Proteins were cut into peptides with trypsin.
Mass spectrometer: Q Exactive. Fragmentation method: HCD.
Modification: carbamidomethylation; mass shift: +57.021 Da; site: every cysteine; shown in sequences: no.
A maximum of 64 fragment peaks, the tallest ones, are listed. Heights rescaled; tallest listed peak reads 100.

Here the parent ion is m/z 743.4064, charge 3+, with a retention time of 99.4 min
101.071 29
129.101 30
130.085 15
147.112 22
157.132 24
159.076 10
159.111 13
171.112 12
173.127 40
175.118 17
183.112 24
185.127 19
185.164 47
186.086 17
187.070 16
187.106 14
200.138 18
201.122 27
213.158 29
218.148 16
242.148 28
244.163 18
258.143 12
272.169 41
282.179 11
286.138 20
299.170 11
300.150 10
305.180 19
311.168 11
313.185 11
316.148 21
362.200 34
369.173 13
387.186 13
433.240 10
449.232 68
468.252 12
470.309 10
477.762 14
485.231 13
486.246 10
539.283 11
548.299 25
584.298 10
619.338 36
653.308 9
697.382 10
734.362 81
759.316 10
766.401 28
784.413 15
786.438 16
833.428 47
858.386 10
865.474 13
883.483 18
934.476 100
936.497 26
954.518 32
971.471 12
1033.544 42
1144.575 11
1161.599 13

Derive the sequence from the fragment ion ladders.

The precursor at m/z 743.4064, charge 3+, has a neutral mass of 2227.197 Da.

y ladder (C-terminus first), start = water + proton (19.018):
y1 147.112: +128.094 = K
y2 218.148: +71.036 = A
y3 305.180: +87.032 = S
y4 362.200: +57.020 = G
y5 449.232: +87.032 = S
y6 548.299: +99.067 = V
y7 619.338: +71.039 = A
y8 734.362: +115.024 = D
y9 833.428: +99.066 = V
y10 934.476: +101.048 = T
y11 1033.544: +99.068 = V
y12 1161.599: +128.055 = Q
Last y ion to whole peptide (MH+): 1066.61 = a stretch that the mass alone does not identify

b-ion series, N-terminus onward, starting at 1.007 (a proton):
b2 213.158: +212.151 = perhaps L/I + V (order unknown)
b ion 584.298: +371.140 = a stretch that the mass alone does not identify
b ion 697.382: +113.084 = L/I
b ion 784.413: +87.031 = S
b ion 883.483: +99.070 = V
b ion 954.518: +71.035 = A

b 954.518 plus y 1161.599 differs from the neutral mass plus two protons by 113.09 = L/I

From these steps alone: {212.151}{371.140}LSVALQVTVDAVSGSAK. I and L are not distinguished.

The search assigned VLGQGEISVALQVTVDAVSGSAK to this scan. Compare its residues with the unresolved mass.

VL accounts for the 212.151 gap (calc. 212.152).
GQGE accounts for the 371.140 gap (calc. 371.144).
Whole peptide: calculated 2227.206 Da, measured 2227.197.

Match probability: 0.99
Identified fragments:
101.071 Q immonium
129.101 y1-H2O
130.085 y1-NH3
147.112 y1
157.132 int AL-CO
159.076 int SA
159.111 int SV-CO
171.112 int LG
185.127 int AL
185.164 a2
186.086 int GQ
187.070 int GE
187.106 int SV
200.138 y2-H2O
201.122 y2-NH3
213.158 b2
218.148 y2
242.148 int LQ
258.143 int SVA
286.138 int VDA
299.170 int LGQ
305.180 y3
313.185 int ALQ
316.148 int TVD
362.200 y4
387.186 int GEIS
449.232 y5
548.299 y6
584.298 b6
619.338 y7
697.382 b7
734.362 y8
766.401 b8-H2O
784.413 b8
833.428 y9
865.474 b9-H2O
883.483 b9
934.476 y10
954.518 b10
1033.544 y11
1144.575 y12-NH3
1161.599 y12